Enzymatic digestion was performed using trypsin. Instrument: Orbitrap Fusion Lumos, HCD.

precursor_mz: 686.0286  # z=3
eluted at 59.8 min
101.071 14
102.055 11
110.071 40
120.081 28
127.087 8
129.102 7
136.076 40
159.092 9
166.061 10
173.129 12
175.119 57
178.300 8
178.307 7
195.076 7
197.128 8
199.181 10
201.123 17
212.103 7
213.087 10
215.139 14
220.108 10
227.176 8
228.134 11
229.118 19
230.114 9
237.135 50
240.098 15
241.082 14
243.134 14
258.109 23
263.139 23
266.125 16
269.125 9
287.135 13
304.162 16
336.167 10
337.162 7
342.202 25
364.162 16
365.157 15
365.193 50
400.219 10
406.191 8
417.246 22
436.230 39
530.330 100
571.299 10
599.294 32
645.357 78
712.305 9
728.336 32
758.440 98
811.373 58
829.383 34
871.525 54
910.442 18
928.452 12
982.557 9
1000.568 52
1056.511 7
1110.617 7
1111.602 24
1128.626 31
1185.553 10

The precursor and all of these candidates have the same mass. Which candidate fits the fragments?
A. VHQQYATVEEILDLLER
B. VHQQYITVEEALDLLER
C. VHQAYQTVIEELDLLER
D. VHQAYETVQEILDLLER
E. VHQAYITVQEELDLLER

The answer is VHQAYETVQEILDLLER, option D. Count the b and y ions that match: 12 for A, 8 for B, 10 for C, 18 for D and 10 for E.

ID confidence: very high
Fragment ions:
101.07 → Q immonium
102.06 → E immonium
110.07 → H immonium
136.08 → Y immonium
173.13 → internal-TV-CO
175.12 → y1
199.18 → internal-IL-CO
201.12 → internal-TV
215.14 → internal-EI-CO
227.18 → internal-IL
228.13 → internal-VQ
229.12 → internal-LD
230.11 → internal-QE-CO
237.14 → b2
240.10 → internal-QE-H2O
243.13 → internal-EI
258.11 → internal-QE
266.13 → internal-HQ
287.14 → y2-NH3
304.16 → y2
337.16 → internal-HQA
342.20 → internal-ILD
365.19 → b3
400.22 → y3-NH3
406.19 → b7-H2O²⁺
417.25 → y3
436.23 → b4
530.33 → y4
571.30 → a5
599.29 → b5
645.36 → y5
728.34 → b6
758.44 → y6
811.37 → b7-H2O
829.38 → b7
871.53 → y7
910.44 → b8-H2O
928.45 → b8
982.56 → y8-H2O
1000.57 → y8
1056.51 → b9
1110.62 → y9-H2O
1111.60 → y9-NH3
1128.63 → y9
1185.55 → b10